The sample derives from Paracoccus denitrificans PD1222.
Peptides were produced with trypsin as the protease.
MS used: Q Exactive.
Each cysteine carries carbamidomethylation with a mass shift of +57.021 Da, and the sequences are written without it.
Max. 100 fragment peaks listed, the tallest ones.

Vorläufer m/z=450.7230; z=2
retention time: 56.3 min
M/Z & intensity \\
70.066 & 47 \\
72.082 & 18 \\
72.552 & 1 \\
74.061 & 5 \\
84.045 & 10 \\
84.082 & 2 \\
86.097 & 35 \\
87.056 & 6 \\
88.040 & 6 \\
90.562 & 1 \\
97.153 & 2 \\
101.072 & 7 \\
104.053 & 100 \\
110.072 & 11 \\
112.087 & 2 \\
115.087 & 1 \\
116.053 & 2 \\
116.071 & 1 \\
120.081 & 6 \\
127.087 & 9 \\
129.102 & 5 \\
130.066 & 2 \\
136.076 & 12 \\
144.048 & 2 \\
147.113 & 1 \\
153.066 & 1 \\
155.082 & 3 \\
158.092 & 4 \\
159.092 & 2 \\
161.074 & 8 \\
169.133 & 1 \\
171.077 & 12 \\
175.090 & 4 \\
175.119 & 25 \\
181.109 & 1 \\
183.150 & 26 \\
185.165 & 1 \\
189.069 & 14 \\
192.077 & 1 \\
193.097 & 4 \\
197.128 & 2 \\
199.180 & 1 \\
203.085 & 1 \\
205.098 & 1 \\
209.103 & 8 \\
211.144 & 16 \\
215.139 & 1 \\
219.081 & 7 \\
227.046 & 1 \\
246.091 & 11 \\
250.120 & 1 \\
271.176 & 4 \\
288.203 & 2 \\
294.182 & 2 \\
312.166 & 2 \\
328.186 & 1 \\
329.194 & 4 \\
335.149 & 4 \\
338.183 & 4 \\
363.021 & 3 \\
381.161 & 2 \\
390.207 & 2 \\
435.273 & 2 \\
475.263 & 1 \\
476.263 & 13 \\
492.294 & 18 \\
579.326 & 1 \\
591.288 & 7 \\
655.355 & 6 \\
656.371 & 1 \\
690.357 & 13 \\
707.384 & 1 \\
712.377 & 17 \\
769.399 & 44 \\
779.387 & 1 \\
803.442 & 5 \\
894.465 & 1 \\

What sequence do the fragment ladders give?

Taking the precursor at m/z 450.7230 with its charge of 2+, we get a neutral mass of 899.431 Da.

In the y series, reading runs from the C-terminus and begins at water plus a proton (19.018):
y1 175.119: +156.101 = R
y2 288.203: +113.084 = L/I
y3 435.273: +147.070 = F
y4 492.294: +57.021 = G
y5 655.355: +163.061 = Y
y6 712.377: +57.022 = G
y7 769.399: +57.022 = G
Between the last y ion and the whole peptide (MH+): 131.04 = M

b series from the N-terminal end, starting value H+ (1.007):
b2 189.069: +188.062 = a gap, perhaps G + M, or S + T
b3 246.091: +57.022 = G

The matching peptide is MGGYGFLR; 899.432 Da is its calculated mass. Caveat: nothing in these steps tells L from I.

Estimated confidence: 99%
Annotation: 86.097 (immonium L/I); 104.053 (immonium M); 112.087 (immonium R-NH3); 120.081 (immonium F); 136.076 (immonium Y); 158.092 (y1-NH3); 161.074 (a2); 175.119 (y1); 189.069 (b2); 205.098 (int(GF)); 246.091 (b3); 271.176 (y2-NH3); 288.203 (y2); 328.186 (y5++); 435.273 (y3); 475.263 (y4-NH3); 492.294 (y4); 655.355 (y5); 712.377 (y6); 769.399 (y7)